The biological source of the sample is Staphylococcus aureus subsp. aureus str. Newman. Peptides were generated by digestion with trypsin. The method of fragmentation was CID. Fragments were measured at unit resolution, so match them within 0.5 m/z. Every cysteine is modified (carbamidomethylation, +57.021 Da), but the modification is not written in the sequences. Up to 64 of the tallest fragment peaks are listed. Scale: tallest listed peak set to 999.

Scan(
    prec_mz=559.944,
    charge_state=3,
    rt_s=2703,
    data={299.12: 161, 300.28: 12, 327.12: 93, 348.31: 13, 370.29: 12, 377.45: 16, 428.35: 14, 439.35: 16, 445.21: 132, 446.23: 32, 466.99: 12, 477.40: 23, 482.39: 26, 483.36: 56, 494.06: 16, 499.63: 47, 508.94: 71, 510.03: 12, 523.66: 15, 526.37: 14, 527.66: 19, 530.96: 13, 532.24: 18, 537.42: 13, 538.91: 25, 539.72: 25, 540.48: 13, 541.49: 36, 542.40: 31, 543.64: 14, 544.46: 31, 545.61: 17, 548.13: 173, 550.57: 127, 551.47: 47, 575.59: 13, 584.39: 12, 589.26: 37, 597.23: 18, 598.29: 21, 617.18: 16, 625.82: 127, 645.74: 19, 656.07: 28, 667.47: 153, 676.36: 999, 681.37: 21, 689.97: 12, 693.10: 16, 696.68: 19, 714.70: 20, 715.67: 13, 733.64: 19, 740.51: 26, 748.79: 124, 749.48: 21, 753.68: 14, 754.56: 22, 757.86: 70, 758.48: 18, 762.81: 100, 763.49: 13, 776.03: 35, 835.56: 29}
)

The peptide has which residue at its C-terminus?
K, that is, lysine.

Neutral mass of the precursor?
With 1.00728 as the proton mass, (m/z − 1.00728) × 3 = 1676.810 Da.

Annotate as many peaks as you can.
- 483.36: y4
- 625.82: y11 2+
- 676.36: y12 2+ +T
- 757.86: y13 2+ +Y
- 327.12: b2 +YY
- 598.29: b10 2+
- 762.81: b13 2+ +LSQ
- 667.47: y12-H2O 2+
- 748.79: y13-H2O 2+
- 299.12: a2

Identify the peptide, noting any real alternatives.
YYTGSR(+10)DENVLSQK(+8)
Confidence: 0.99

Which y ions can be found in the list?
y4, y11, y12 and y13.

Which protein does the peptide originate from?
Ribulose-5-phosphate reductase (tarJ, A0A0H3K5U9), residues 44 to 57.

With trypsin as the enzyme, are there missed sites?
No missed cleavages.

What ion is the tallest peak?
The signal at m/z 676.36 corresponds to y12 2+, namely the last 12 residues (TGSRDENVLSQK), charge 2+.